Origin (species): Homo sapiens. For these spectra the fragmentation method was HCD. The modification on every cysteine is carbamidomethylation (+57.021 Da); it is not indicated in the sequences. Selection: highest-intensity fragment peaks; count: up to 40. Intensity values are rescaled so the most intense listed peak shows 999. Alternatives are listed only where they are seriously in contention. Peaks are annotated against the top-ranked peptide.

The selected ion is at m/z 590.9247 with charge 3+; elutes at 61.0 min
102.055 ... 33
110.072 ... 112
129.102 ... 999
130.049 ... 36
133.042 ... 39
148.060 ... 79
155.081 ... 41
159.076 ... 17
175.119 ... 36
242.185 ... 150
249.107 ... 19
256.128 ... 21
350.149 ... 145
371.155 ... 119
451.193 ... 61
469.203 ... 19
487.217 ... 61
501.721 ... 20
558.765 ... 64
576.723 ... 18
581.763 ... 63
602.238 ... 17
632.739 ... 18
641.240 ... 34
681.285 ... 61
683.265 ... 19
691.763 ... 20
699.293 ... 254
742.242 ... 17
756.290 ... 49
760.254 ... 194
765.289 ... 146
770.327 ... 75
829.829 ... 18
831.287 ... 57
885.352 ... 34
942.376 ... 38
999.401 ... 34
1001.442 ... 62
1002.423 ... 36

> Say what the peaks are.
148.060 = y1 +E | 249.107 = y2 +T | 350.149 = y3 +T | 487.217 = y4 +H | 602.238 = y5 +N[+0.9840] | 699.293 = y6 +P | 770.327 = y7 +A | 885.352 = y8 +D | 942.376 = y9 +G | 999.401 = y10 +G | 765.289 = y15++ | 242.185 = b2 +LK | 1001.442 = b10 | 130.049 = y1-H2O | 469.203 = y4-H2O | 681.285 = y6-H2O | 756.290 = y15-H2O++ | 155.081 = internal-PG | 159.076 = internal-GT | 256.128 = internal-PGT | 371.155 = internal-PGTD | 451.193 = internal-PN[+0.9840]HT | 102.055 = imm E | 110.072 = imm H | 133.042 = imm C(cam)

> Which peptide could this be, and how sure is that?
LKPGTDCGGDAPN[+0.9840]HTTE
Conf.: 99%

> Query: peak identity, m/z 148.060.
The ion observed at m/z 148.060 is y1. It represents the last residue (E), charge 1+.

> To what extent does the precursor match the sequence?
We calculate m/z 590.9248, so the error is -0.2 ppm.

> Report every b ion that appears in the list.
b2 and b10.

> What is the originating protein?
ADAM DEC1 (ADAMDEC1, O15204), residues 454 to 470.